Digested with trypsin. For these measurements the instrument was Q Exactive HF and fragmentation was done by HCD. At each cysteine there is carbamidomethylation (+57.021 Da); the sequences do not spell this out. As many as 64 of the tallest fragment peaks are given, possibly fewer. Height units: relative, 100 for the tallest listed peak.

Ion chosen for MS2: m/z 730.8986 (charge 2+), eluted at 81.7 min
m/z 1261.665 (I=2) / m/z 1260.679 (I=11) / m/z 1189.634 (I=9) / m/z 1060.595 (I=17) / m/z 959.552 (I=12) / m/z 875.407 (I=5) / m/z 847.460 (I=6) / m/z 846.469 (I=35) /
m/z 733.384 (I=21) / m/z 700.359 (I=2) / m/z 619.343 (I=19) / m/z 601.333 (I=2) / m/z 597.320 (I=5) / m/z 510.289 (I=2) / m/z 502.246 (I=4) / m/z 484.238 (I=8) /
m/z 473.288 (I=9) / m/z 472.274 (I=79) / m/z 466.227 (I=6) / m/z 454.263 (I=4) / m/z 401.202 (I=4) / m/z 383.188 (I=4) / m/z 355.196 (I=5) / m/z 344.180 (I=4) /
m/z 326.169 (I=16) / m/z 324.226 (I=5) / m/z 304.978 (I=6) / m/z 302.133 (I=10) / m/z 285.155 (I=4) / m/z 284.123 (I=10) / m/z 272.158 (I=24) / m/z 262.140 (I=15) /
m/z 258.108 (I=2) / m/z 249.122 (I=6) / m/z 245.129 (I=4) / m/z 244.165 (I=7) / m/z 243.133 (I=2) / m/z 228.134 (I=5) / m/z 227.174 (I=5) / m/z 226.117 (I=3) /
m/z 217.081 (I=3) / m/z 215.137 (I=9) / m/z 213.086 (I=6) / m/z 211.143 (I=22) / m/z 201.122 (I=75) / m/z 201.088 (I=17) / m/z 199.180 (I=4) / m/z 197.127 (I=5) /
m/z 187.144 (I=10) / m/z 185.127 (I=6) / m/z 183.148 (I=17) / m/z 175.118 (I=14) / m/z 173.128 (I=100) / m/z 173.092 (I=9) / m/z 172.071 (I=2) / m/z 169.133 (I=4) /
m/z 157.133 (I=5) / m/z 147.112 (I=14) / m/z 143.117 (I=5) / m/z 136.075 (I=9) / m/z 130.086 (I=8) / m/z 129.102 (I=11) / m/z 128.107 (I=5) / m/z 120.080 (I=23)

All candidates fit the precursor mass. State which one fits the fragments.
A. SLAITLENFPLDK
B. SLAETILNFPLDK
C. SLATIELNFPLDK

It's B: SLAETILNFPLDK. Matching the b and y ions to the spectrum gives 9 for A, 14 for B and 10 for C.

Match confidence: 0.99
What each peak is: 173.128 -> a2+, 472.274 -> y4+, 201.122 -> b2+, 846.469 -> y7+, 272.158 -> b3+, 120.080 -> imm(F), 211.143 -> internal-PL, 733.384 -> y6+, 619.343 -> y5+, 183.148 -> internal-PL-CO, 1060.595 -> y9+, 326.169 -> internal-PLD, 262.140 -> y2+, 147.112 -> y1+, 959.552 -> y8+, 129.102 -> y1-H2O+, 1260.679 -> y11+, 302.133 -> internal-AET, 284.123 -> internal-AET-H2O, 187.144 -> internal-TI-CO, 215.137 -> internal-TI, 1189.634 -> y10+, 130.086 -> y1-NH3+, 484.238 -> b5-H2O+, 244.165 -> a3+, 185.127 -> internal-LA, 228.134 -> internal-LN, 227.174 -> internal-IL, 597.320 -> b6-H2O+, 157.133 -> internal-LA-CO, 197.127 -> internal-TI-H2O, 401.202 -> b4+, 245.129 -> internal-FP, 199.180 -> internal-IL-CO, 502.246 -> b5+, 454.263 -> y4-H2O+, 344.180 -> internal-ETI, 383.188 -> b4-H2O+, 601.333 -> y5-H2O+